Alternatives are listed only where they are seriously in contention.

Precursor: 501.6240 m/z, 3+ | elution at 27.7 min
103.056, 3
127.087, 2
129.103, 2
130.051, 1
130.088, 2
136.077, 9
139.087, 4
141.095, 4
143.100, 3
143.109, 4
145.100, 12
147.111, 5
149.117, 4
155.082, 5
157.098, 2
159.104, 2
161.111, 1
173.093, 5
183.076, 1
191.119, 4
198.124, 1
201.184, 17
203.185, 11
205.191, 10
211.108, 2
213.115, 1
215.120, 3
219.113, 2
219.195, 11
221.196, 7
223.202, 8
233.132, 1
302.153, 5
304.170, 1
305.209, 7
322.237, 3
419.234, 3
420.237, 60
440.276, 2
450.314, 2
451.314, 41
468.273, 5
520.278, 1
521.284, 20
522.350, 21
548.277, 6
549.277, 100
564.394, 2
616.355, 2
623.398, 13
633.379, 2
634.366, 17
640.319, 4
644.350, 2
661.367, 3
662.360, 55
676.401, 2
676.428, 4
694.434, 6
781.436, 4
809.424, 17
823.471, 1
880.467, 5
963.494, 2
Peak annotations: 451.314: y1 +K[iTRAQ8plex], 522.350: y2 +A, 623.398: y3 +T, 694.434: y4 +A, 420.237: b1 +[iTRAQ8plex]-D, 549.277: b2 +E, 662.360: b3 +I, 809.424: b4 +F, 880.467: b5 +A, 676.428: y4-H2O, 644.350: b3-H2O, 963.494: b6-H2O, 521.284: a2, 634.366: a3, 781.436: a4, 305.209: tag ion
Assignment: [iTRAQ8plex]-DEIFATAK[iTRAQ8plex] (0.99)
Chemical formula: C54[13C]14H111N15[15N]2O20; Error: -6.6 ppm; Cleavages seen: 7 of 7; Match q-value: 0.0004; Source protein: Myosin heavy chain 11 (MYH11, A0ABI7XLU1); Residues: 1676-1683; Organism: Felis catus; Precursor neutral mass: 1501.850 Da

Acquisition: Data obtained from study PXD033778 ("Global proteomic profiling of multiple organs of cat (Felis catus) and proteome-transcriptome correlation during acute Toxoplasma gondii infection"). Taxon: Felis catus. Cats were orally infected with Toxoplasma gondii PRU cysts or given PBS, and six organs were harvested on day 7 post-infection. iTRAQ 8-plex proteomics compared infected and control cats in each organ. Sample conditions: time: 7 days post-infection. Enzyme: trypsin. Run on TripleTOF 5600.